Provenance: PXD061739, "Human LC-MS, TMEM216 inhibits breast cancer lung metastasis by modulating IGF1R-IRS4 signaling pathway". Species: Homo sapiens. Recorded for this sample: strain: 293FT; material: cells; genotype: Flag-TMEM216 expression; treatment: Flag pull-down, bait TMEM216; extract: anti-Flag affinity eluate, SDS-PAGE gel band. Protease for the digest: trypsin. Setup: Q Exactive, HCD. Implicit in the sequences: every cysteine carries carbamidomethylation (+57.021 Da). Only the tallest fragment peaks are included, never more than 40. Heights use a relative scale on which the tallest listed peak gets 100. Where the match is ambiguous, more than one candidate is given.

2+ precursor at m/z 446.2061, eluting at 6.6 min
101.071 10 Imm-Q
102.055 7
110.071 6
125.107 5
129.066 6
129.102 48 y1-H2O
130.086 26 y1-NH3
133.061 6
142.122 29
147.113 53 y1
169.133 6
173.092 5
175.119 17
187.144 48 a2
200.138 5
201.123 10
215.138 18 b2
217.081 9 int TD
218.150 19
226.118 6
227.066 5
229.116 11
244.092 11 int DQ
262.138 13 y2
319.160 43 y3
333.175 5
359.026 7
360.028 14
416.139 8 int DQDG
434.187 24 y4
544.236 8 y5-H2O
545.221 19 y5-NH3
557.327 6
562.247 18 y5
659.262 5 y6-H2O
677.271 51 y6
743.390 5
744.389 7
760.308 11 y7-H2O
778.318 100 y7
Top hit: ITDQDGDK (confidence 0.99)
Modifications: none
Calculated mass: 890.3981 Da
Taxon: Homo sapiens
Residues whose order the peaks leave open: none